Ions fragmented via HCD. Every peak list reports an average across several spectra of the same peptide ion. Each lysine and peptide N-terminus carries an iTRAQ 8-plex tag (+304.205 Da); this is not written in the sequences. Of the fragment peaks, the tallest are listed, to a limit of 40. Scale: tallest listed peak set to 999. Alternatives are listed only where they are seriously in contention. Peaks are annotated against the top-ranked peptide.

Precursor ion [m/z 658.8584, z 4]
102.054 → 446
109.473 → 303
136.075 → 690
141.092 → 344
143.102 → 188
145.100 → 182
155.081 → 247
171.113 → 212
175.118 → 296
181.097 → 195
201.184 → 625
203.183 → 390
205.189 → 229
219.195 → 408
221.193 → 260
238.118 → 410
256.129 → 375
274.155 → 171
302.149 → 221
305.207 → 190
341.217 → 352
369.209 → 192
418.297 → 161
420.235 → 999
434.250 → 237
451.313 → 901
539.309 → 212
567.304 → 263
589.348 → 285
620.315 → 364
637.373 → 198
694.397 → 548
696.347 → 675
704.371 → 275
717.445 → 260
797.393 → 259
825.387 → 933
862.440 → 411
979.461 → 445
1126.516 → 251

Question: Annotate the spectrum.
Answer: y1 at 451.313, y3 at 637.373, y4 at 694.397, b1 at 420.235, b2 at 567.304, b3 at 696.347, b4 at 825.387, b6 at 979.461, b7 at 1126.516, a2 at 539.309, a4 at 797.393, int(PTG-H2O) at 238.118, int(PTG) at 256.129, int(PGF) at 302.149, int(PTGL) at 369.209, imm. E at 102.054, cleaved tag at 305.207

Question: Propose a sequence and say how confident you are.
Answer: DFEEPGFLAPTGLFLGGEK
Confidence: 99%